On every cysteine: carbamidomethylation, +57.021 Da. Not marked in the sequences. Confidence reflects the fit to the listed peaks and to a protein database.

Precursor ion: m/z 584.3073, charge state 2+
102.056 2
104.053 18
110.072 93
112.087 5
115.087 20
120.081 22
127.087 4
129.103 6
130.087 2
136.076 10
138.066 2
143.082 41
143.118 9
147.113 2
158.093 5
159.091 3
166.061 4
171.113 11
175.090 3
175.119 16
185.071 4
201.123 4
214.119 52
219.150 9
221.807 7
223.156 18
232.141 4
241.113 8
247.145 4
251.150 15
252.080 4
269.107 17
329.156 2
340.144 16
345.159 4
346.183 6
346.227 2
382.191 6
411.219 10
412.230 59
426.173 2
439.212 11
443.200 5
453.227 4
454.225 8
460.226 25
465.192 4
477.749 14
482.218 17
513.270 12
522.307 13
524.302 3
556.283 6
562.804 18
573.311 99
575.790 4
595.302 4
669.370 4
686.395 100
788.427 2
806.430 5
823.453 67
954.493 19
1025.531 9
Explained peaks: 175.119 is y1 | 232.141 is y2 | 346.183 is y3 | 460.226 is y4 | 573.311 is y5 | 686.395 is y6 | 823.453 is y7 | 412.230 is y7(2+) | 954.493 is y8 | 477.749 is y8(2+) | 1025.531 is y9 | 513.270 is y9(2+) | 143.082 is b1 | 214.119 is b2 | 345.159 is b3 | 482.218 is b4 | 595.302 is b5 | 158.093 is y1-NH3 | 329.156 is y3-NH3 | 443.200 is y4-NH3 | 556.283 is y5-NH3 | 669.370 is y6-NH3 | 806.430 is y7-NH3 | 115.087 is a1 | 454.225 is a4 | 575.790 is precursor-NH3(2+) | 223.156 is int. HI-CO | 241.113 is int. MH-CO | 251.150 is int. HI | 269.107 is int. MH | 340.144 is int. AMH | 382.191 is int. MHI | 453.227 is int. AMHI | 104.053 is Imm-M | 110.072 is Imm-H | 112.087 is Imm-R-NH3
Top hit: [+43.0058]-VAMHILNNGR
Estimated probability: 0.99
Modifications: carbamylation on the N-terminus; Chemical formula: C48H82N18O14S; Precursor neutral mass: 1166.600 Da; Residues whose order the peaks leave open: none

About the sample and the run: The sample comes from Homo sapiens. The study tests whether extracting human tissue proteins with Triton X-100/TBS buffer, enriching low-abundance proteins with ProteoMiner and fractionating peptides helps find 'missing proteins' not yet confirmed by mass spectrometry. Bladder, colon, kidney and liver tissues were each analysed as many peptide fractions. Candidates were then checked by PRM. Sample conditions: material: liver tissue; method: LC-MS/MS, Q Exactive HF. The proteins had been digested by trypsin. Precursor fragmentation: HCD.